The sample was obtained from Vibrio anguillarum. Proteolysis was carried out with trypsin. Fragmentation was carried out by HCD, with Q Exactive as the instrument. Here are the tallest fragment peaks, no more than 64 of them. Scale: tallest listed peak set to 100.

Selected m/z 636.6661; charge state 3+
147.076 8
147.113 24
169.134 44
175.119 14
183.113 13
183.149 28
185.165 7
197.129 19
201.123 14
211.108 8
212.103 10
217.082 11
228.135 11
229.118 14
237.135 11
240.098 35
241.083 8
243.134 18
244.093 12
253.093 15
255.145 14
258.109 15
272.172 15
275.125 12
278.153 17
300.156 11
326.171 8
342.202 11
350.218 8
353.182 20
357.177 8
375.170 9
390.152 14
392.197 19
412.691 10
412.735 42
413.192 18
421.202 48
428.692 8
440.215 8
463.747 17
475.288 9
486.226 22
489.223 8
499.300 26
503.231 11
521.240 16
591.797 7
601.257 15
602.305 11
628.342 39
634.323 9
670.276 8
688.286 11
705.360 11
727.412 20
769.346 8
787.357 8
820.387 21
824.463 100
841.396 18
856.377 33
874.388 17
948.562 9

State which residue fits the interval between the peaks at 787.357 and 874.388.
For a gap of 87.031, the match is serine (S), with residue mass 87.032.

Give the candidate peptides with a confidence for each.
AGFHGMSVSPIPVENLPR
Chance of being right: 99%
Runners-up: none found

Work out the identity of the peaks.
y1 175.12
y2 272.17
y4 499.30
y5 628.34
y6 727.41
y7 824.46
y7²⁺ 412.74
b4 413.19
b6 601.26
b7 688.29
b8 787.36
b9 874.39
b10²⁺ 486.23
y2-NH3 255.15
b7-H2O 670.28
b8-H2O 769.35
b9-H2O 856.38
b9-H2O²⁺ 428.69
internal PVE 326.17
internal ENL 357.18
internal GMSV 375.17
internal PVEN 440.22

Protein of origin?
Uncharacterized protein (EAY07_09205, A0AAW4ALV8), residues 43 to 60; number of other genes with the same peptide: 1.